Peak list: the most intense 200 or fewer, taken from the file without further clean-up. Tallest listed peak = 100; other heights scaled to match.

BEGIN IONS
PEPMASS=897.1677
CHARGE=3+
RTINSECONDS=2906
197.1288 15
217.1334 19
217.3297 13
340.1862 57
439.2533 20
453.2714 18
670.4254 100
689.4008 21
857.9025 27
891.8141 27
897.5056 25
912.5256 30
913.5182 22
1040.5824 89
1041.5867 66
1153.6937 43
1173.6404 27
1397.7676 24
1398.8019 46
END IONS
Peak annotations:
y_6: 670.4254
y_8 +NQ: 912.5256
y_9 +Q: 1040.5824
b_2 +VP: 197.1288
b_4 +LE: 439.2533
b_6 +IH: 689.4008
b_11-H2O: 1173.6404
int PLE: 340.1862
int PLEI: 453.2714
y_9 iso1: 1041.5867
ID: VPLEIHTDTKGTPFIQNQPIATLR
Match probability: 90%
Mods: none
Precursor mass error: +7.9 ppm
Explained intensity: 64%
Bond coverage: 6 of 23
From protein: Uncharacterized protein C17orf78 homolog (Gm11437, Q5QR91)
Position in protein: 49-72
Taxon: Mus musculus
Neutral mass: 2688.481 Da

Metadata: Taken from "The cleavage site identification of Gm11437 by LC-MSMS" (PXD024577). In terms of species, the sample is from Mus musculus. The sample: strain: Sf9 cells; material: purified protein from culture medium (gel band); genotype: expression of mouse Gm11437-FLAG-His; extract: in-gel digestion. The digestion used trypsin. What were the spectra measured on? Q Exactive.